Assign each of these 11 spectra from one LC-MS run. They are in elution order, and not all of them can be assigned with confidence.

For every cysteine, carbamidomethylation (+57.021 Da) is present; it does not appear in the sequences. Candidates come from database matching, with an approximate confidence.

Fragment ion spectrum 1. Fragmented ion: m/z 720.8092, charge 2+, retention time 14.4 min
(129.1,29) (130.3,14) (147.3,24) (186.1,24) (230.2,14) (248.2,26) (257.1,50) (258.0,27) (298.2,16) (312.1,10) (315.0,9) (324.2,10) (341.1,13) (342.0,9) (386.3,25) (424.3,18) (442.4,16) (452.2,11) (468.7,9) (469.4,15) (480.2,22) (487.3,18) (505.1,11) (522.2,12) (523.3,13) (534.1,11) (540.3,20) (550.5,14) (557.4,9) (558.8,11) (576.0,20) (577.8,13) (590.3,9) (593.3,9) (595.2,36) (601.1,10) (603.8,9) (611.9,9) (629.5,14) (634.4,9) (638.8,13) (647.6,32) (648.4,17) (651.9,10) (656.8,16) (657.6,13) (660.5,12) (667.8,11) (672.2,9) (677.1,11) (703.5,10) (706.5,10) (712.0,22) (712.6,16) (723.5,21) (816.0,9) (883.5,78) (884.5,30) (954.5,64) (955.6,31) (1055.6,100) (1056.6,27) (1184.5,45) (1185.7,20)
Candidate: AGQETACQDTMTK (very strong, 99%)
Modifications: only the fixed ones
Elemental formula: C55H93N17O24S2
Explained intensity: 57%
Precursor neutral mass: 1439.604 Da
Order not fixed by the main ion series: A1-G2, T10-M11
Identified fragments: y1 at 147.3, y2 at 248.2, y4 at 480.2, y5 at 595.2, y6 at 723.5, y7 at 883.5, y7(2+) at 442.4, y8 at 954.5, y9 at 1055.6, y10 at 1184.5, y11(2+) at 656.8, b2 at 129.1, b3 at 257.1, b4 at 386.3, b5 at 487.3, y2-H2O at 230.2, b6-H2O at 540.3, parent-H2O(2+) at 712.0, y7 M+1 at 884.5, y8 M+1 at 955.6, y9 M+1 at 1056.6, y10 M+1 at 1185.7

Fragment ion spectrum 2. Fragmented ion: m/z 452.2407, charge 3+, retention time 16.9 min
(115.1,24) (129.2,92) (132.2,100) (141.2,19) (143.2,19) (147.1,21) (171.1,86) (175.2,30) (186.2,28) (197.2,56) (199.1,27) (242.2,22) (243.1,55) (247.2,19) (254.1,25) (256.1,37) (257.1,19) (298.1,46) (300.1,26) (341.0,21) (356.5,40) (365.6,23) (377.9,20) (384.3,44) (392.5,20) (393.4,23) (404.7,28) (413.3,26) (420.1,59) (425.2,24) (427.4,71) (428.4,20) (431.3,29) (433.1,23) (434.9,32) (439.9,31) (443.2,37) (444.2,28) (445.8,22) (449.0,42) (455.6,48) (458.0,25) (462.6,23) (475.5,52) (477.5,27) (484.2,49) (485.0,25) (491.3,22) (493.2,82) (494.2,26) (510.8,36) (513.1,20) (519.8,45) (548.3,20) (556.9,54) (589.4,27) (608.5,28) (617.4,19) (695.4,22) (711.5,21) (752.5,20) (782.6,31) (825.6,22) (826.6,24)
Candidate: RKEPEAAAAGGGQI (very strong, 98%)
Modifications: none
Elemental formula: C56H95N19O20
Explained intensity: 27%
Precursor neutral mass: 1353.700 Da
Order not fixed by the main ion series: R1-K2, E3-A6
Identified fragments: y1 at 132.2, y5 at 431.3, b2(2+) at 143.2, b6 at 711.5, b6(2+) at 356.5, b7 at 782.6, b8(2+) at 427.4, b10(2+) at 491.3, b11(2+) at 519.8, b12(2+) at 548.3, y2-H2O at 242.2, y5-H2O at 413.3, y6-H2O at 484.2, a1 at 129.2

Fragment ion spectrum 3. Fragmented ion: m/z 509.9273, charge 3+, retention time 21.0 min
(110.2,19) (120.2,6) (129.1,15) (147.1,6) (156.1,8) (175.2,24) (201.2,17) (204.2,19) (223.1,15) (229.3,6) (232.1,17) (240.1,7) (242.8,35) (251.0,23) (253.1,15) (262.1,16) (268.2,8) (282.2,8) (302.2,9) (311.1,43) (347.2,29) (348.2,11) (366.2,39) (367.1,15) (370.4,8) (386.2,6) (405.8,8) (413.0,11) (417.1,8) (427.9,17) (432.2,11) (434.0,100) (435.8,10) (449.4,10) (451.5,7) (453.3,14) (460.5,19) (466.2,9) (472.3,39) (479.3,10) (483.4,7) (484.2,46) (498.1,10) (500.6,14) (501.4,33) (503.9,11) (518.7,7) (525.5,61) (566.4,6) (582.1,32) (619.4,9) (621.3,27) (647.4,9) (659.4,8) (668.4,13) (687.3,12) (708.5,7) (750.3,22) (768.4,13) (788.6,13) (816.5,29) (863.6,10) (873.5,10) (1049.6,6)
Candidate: IDHLSVIEHHGDR (very strong, 99%)
Modifications: none
Elemental formula: C65H102N22O21
Explained intensity: 58%
Precursor neutral mass: 1526.760 Da
Order not fixed by the main ion series: G11-D12
Identified fragments: y1 at 175.2, y3 at 347.2, y4 at 484.2, y4(2+) at 242.8, y5 at 621.3, y5(2+) at 311.1, y6 at 750.3, y6(3+) at 251.0, y7 at 863.6, y7(2+) at 432.2, y9 at 1049.6, y9(2+) at 525.5, y10(2+) at 582.1, y11(3+) at 434.0, y12(3+) at 472.3, b2 at 229.3, b3 at 366.2, b4 at 479.3, b4(2+) at 240.1, b5 at 566.4, y4-H2O at 466.2, b12-H2O(2+) at 668.4, a2 at 201.2, parent-H2O(3+) at 503.9, immonium H at 110.2

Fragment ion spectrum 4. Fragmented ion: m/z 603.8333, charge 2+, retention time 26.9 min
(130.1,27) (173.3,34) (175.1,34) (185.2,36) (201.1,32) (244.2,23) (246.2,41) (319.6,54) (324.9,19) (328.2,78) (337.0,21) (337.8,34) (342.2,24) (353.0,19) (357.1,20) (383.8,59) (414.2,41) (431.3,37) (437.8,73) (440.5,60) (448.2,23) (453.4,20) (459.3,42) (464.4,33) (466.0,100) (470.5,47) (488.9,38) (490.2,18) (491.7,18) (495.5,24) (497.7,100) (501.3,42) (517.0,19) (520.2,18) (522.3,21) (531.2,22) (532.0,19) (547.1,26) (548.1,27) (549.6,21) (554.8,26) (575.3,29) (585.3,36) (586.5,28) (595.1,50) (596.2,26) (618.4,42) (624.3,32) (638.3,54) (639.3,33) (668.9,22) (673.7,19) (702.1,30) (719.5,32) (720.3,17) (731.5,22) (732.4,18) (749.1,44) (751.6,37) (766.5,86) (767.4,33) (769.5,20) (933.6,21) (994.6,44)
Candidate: LVDIGAHSAPAR (very strong, 99%)
Modifications: none
Elemental formula: C52H87N17O16
Explained intensity: 36%
Precursor neutral mass: 1205.652 Da
Order not fixed by the main ion series: L1-V2, G5-A6, A9-P10
Identified fragments: y1 at 175.1, y2 at 246.2, y4 at 414.2, y5 at 501.3, y6 at 638.3, y6(2+) at 319.6, y8 at 766.5, y8(2+) at 383.8, y9(2+) at 440.5, y10 at 994.6, y10(2+) at 497.7, b3 at 328.2, a2 at 185.2, parent-H2O(2+) at 595.1, y8 M+1 at 767.4

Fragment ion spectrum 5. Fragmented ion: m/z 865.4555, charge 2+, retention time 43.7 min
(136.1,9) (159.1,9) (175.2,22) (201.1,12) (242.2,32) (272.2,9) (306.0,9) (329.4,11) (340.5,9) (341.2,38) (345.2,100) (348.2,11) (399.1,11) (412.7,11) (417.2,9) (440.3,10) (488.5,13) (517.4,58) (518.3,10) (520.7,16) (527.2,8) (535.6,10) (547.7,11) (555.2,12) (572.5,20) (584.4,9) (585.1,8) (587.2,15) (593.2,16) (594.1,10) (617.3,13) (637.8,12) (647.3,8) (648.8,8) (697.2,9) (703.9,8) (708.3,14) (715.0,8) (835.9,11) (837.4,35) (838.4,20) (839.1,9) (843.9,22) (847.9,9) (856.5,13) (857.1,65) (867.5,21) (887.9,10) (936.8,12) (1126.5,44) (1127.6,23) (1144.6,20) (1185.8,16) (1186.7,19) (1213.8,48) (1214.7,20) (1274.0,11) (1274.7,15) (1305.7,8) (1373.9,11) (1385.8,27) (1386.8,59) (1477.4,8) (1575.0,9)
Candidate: AAVVVFPGSNRDGDVAR (strong, 90%)
Modifications: none
Elemental formula: C74H120N24O24
Explained intensity: 41%
Precursor neutral mass: 1728.896 Da
Order not fixed by the main ion series: A1-V3, P7-D12, G13-D14, V15-A16
Identified fragments: y1 at 175.2, y3 at 345.2, y5 at 517.4, y11(2+) at 572.5, b3 at 242.2, b4 at 341.2, b5 at 440.3, b6 at 587.2, b12 at 1213.8, b14 at 1385.8, y11-NH3 at 1126.5, parent-H2O(2+) at 856.5, y5 M+1 at 518.3, y11-NH3 M+1 at 1127.6, b12 M+1 at 1214.7

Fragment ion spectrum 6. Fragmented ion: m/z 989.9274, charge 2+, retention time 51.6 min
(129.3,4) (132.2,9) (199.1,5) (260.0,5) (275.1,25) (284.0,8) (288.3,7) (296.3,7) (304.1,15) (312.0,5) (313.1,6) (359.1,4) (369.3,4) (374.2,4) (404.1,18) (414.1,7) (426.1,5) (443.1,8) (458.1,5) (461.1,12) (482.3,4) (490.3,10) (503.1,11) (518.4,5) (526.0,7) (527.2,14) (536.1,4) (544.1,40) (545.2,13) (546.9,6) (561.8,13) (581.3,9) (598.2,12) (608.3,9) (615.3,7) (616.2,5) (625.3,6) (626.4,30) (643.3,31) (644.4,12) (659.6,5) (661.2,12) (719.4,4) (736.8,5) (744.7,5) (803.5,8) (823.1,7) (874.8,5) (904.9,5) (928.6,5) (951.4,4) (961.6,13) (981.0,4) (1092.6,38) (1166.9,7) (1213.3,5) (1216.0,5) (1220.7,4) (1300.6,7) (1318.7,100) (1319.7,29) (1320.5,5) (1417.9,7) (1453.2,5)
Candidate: NCEGTVPEPGAFTEADER (strong, 90%)
Modifications: only the fixed ones
Elemental formula: C81H123N23O33S
Explained intensity: 50%
Precursor neutral mass: 1977.840 Da
Order not fixed by the main ion series: N1-C2, T5-V6, P7-E8, P9-E14, A15-D16, E17-R18
Identified fragments: y2 at 304.1, y4 at 490.3, y10 at 1092.6, y10(2+) at 546.9, y12 at 1318.7, b2 at 275.1, b3 at 404.1, b4 at 461.1, b6 at 661.2, y12-H2O at 1300.6, b4-H2O at 443.1, b5-H2O at 544.1, b6-H2O at 643.3, parent-H2O(2+) at 981.0, y12 M+1 at 1319.7

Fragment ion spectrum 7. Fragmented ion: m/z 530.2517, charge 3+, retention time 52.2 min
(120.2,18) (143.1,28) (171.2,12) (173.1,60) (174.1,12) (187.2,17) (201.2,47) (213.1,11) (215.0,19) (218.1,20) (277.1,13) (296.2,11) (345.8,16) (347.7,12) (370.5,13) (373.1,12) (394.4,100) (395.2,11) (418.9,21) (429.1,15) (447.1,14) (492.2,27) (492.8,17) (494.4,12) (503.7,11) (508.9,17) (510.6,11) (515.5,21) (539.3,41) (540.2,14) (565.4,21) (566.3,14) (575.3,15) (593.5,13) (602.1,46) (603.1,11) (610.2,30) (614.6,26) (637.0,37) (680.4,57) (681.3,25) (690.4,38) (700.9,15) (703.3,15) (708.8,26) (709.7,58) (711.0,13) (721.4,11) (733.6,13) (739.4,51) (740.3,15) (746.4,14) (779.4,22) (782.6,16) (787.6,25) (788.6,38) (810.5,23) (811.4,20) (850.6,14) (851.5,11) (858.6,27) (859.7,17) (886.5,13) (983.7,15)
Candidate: HWSGAAEAVDAFEAK (very strong, 99%)
Modifications: none
Elemental formula: C71H101N19O23
Explained intensity: 27%
Precursor neutral mass: 1587.733 Da
Order not fixed by the main ion series: H1-A5, A6-E7, F12-E13, A14-K15
Identified fragments: y2 at 218.1, y4 at 494.4, y5 at 565.4, y6 at 680.4, y7 at 779.4, y8 at 850.6, b5 at 539.3, b7 at 739.4, b7(2+) at 370.5, y2-NH3 at 201.2, b7-H2O at 721.4, a2 at 296.2, immonium F at 120.2, b5 M+1 at 540.2, y6 M+1 at 681.3, b7 M+1 at 740.3

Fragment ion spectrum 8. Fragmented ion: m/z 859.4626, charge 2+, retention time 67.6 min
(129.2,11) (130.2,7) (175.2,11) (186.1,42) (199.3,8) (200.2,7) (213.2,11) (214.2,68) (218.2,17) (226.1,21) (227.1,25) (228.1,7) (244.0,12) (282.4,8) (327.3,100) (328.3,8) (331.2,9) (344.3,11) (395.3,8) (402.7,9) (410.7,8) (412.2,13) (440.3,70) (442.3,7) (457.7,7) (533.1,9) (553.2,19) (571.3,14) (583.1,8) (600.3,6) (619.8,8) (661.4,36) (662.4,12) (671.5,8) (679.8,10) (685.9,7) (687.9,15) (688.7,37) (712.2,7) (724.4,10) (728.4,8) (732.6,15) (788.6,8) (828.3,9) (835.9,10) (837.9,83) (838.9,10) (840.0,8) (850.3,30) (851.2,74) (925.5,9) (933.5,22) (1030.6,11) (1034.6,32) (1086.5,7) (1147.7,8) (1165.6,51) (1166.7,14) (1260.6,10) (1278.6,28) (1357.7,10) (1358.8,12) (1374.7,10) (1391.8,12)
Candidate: NVIIIMTSNAGASDLAK (very strong, 99%)
Modifications: none
Elemental formula: C73H128N20O25S
Explained intensity: 53%
Precursor neutral mass: 1716.911 Da
Order not fixed by the main ion series: N1-V2, S8-N9, G11-A12, S13-D14, A16-K17
Identified fragments: y2 at 218.2, y3 at 331.2, y5 at 533.1, y7 at 661.4, y8 at 732.6, y10 at 933.5, y11 at 1034.6, y12 at 1165.6, y13 at 1278.6, y14 at 1391.8, b2 at 214.2, b3 at 327.3, b4 at 440.3, b5 at 553.2, y1-H2O at 129.2, y13-H2O at 1260.6, y14-NH3 at 1374.7, a2 at 186.1, a4 at 412.2, a11 at 1086.5, parent-H2O(2+) at 850.3, y7 M+1 at 662.4, y12 M+1 at 1166.7

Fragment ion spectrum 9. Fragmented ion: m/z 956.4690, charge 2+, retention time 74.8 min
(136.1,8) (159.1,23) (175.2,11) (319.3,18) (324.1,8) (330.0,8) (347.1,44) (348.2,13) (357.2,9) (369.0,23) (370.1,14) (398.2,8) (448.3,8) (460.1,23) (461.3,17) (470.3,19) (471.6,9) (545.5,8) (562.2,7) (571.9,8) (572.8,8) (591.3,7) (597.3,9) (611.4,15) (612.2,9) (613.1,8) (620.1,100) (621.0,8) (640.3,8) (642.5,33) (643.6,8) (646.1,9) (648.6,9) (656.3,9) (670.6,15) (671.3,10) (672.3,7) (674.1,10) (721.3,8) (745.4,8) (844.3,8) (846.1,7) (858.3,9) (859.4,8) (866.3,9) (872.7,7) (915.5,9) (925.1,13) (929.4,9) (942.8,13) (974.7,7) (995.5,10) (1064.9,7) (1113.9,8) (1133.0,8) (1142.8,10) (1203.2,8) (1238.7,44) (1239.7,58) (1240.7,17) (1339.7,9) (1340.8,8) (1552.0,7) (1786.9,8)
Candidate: WCILTPPEGTDPAAVER (very strong, 99%)
Modifications: only the fixed ones
Elemental formula: C84H130N22O27S
Explained intensity: 41%
Precursor neutral mass: 1910.923 Da
Order not fixed by the main ion series: W1-C2, P6-E8, T10-D11, P12-E16
Identified fragments: y1 at 175.2, y6 at 642.5, y8 at 858.3, y9 at 915.5, y12 at 1238.7, y12(2+) at 620.1, y13 at 1339.7, y13(2+) at 670.6, b2 at 347.1, b3 at 460.1, b5 at 674.1, y11-H2O(2+) at 562.2, b5-H2O at 656.3, a2 at 319.3, y5 or a4 at 545.5, y6 M+1 at 643.6, y13 M+1 at 1340.8

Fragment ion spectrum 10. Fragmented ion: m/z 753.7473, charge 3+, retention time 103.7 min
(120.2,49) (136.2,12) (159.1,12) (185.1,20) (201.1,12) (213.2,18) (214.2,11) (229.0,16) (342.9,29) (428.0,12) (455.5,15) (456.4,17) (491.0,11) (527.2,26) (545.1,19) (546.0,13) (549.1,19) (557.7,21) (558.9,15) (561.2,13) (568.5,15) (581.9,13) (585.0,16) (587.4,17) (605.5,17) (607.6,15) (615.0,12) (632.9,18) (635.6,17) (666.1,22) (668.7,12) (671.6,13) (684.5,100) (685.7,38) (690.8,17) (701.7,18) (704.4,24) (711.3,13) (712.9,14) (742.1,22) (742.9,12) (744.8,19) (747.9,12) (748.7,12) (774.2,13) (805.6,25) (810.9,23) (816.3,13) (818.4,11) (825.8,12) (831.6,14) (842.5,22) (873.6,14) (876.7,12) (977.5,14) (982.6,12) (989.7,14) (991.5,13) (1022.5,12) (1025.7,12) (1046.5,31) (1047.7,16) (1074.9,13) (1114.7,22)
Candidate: QILFNLLSNAVGFSAPGQQVR (strong, 90%)
Modifications: none
Elemental formula: C102H163N29O29
Explained intensity: 31%
Precursor neutral mass: 2258.220 Da
Order not fixed by the main ion series: Q1-S8, N9-A10, F13-A15, G17-R21
Identified fragments: y5 at 587.4, y6 at 684.5, y6(2+) at 342.9, y9 at 989.7, y10 at 1046.5, y13(2+) at 666.1, b10 at 1114.7, b11(2+) at 607.6, b9-H2O at 1025.7, y8 or b7 at 842.5, parent-H2O(3+) at 747.9, immonium F at 120.2, y10 M+1 at 1047.7

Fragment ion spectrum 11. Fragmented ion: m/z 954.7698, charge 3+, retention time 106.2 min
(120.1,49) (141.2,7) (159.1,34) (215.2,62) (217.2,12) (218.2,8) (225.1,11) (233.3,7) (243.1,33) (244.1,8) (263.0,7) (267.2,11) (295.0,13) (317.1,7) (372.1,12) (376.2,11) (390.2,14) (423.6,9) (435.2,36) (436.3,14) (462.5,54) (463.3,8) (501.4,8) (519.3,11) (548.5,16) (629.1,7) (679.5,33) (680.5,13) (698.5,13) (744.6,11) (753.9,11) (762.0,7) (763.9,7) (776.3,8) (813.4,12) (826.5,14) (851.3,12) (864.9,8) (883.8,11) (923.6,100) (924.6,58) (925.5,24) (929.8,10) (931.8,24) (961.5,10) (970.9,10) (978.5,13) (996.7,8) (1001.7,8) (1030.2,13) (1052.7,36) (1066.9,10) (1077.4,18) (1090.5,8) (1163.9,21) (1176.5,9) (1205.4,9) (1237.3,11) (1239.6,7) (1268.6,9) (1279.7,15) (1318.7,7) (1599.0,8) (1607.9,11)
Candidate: ELFFMGINHICM(+15.99)DWEPFMLPYR (weak, 55%); or ELFFM(+15.99)GINHICMDWEPFMLPYR (very weak, 35%)
Precursor neutral mass: 2861.288 Da
Identified fragments under the best match: y3 at 435.2, y4 at 548.5, y5 at 679.5, y6 at 826.5, y7 at 923.6, y7(2+) at 462.5, y8 at 1052.7, y18(2+) at 1163.9, y18(3+) at 776.3, y19(2+) at 1237.3, b2 at 243.1, b3 at 390.2, b15(2+) at 970.9, b2-H2O at 225.1, b4-H2O at 519.3, b15-H2O(2+) at 961.5, a2 at 215.2, immonium F at 120.1, immonium W at 159.1, y3 M+1 at 436.3, y5 M+1 at 680.5, y7 M+1 at 924.6

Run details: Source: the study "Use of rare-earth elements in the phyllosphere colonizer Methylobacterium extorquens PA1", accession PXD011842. The material is from Methylorubrum extorquens PA1. Sample details: strain: PA1; material: bacterial cells. Proteins were proteolysed with trypsin. Spectra from Orbitrap Fusion, fragmentation method HCD. Fragment tolerance: 0.5 m/z.